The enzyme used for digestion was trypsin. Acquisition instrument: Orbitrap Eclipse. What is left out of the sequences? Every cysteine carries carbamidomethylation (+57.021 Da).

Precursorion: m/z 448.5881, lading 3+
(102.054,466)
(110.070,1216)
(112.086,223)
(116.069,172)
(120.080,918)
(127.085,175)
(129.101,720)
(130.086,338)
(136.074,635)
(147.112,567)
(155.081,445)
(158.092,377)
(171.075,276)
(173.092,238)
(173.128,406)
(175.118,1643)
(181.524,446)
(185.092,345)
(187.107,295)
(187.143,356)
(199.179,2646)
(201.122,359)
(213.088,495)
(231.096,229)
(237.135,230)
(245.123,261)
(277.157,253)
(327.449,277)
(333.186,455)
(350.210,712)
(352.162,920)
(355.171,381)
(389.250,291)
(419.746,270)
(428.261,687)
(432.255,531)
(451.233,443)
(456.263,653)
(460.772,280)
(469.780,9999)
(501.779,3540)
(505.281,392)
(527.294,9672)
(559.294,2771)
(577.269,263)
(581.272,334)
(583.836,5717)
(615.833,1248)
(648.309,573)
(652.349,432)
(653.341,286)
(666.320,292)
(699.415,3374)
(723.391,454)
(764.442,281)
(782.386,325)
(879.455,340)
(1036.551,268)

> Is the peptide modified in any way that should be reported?
Yes. Modification list: oxidation on M4.

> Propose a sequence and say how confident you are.
IIDM[+15.9949]RPGLVASR (almost certain)

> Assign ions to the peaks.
{"112.09": "Imm-R-NH3", "158.09": "y1-NH3", "175.12": "y1", "199.18": "a2", "245.12": "y2-NH3", "333.19": "y3", "350.21": "y7^2", "419.75": "y8-NH3^2", "428.26": "y8^2", "432.26": "y4", "469.78": "y9-CH4SO^2", "501.78": "y9^2", "527.29": "y10-CH4SO^2", "559.29": "y10^2", "583.84": "y11-CH4SO^2", "615.83": "y11^2", "699.42": "y7", "782.39": "b7-NH3"}